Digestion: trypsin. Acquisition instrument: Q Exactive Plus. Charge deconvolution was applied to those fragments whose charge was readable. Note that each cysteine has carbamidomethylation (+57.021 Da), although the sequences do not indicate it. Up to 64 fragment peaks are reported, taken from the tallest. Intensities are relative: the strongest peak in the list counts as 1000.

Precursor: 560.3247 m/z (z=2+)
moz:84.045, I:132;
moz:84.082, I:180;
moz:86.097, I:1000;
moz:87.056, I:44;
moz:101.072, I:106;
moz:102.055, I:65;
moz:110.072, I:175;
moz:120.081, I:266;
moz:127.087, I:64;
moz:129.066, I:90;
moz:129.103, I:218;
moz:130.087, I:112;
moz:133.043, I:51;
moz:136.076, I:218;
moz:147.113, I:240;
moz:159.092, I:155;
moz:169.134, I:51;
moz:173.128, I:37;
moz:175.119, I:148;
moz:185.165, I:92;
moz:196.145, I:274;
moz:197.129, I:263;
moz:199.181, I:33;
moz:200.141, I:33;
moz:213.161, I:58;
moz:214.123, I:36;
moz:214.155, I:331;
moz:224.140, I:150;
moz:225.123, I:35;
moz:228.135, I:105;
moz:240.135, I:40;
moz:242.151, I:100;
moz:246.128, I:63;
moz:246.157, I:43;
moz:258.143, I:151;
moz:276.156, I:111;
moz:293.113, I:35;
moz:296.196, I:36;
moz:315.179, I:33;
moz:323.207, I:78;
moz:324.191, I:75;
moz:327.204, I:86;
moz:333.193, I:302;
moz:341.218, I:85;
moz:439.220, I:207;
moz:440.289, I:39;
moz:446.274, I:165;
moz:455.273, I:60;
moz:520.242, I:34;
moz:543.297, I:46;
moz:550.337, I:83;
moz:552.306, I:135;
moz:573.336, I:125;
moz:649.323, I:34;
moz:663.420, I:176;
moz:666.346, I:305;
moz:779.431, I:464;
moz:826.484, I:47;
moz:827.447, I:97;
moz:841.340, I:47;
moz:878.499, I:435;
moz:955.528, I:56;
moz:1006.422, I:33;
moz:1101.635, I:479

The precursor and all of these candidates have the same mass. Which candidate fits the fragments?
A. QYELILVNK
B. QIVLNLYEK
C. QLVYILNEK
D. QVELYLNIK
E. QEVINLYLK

The answer is B, QIVLNLYEK. A count of matched b and y ions gives 1 for A, 9 for B, 6 for C, 2 for D and 1 for E.

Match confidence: confident, 99%
Peaks accounted for:
84.045  immonium E-H2O
84.082  immonium K-NH3
86.097  immonium L/I
87.056  immonium N
101.072  a1
102.055  immonium E
129.103  y1-H2O
130.087  y1-NH3
136.076  immonium Y
147.113  y1
185.165  int. IV-CO
200.141  int. LN-CO
213.161  int. IV
214.155  a2
224.140  b2-H2O
225.123  b2-NH3
228.135  int. LN
242.151  b2
258.143  y2-H2O
276.156  y2
293.113  int. YE
323.207  b3-H2O
324.191  b3-NH3
327.204  int. VLN
341.218  b3
439.220  y3
440.289  int. IVLN
520.242  int. NLYE
550.337  b5-H2O
552.306  y4
649.323  y5-NH3
663.420  b6-H2O
666.346  y5
779.431  y6
826.484  b7-H2O
878.499  y7
955.528  b8-H2O